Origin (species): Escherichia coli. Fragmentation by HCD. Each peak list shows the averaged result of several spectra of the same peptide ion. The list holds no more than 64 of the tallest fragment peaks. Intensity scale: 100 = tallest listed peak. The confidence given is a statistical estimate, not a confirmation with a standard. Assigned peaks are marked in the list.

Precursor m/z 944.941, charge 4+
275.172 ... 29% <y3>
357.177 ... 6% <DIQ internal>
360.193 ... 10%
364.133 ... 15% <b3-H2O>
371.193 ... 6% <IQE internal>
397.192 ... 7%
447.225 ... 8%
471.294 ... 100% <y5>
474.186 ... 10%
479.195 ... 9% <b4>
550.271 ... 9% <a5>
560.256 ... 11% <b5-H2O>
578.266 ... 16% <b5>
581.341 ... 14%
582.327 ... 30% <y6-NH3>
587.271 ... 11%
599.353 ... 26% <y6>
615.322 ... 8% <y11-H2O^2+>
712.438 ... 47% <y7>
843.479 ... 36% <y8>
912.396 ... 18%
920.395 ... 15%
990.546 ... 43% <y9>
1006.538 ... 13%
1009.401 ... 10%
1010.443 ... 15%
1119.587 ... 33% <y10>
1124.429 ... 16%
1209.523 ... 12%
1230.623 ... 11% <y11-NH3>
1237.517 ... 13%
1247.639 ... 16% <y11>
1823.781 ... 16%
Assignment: YSMPVPM(ox)MNIIN(deam)GGEHADNNVDIQEFMIQPVGAK
Match confidence: low, 45%
Alternative assignments: YSMPVPMM(ox)N(deam)IINGGEHADNNVDIQEFMIQPVGAK - very low, 15%; YSMPVPM(ox)MNIINGGEHADNN(deam)VDIQEFMIQPVGAK - very low, 10%; YSMPVPM(ox)MN(deam)IINGGEHADNNVDIQEFMIQPVGAK - very low, 10%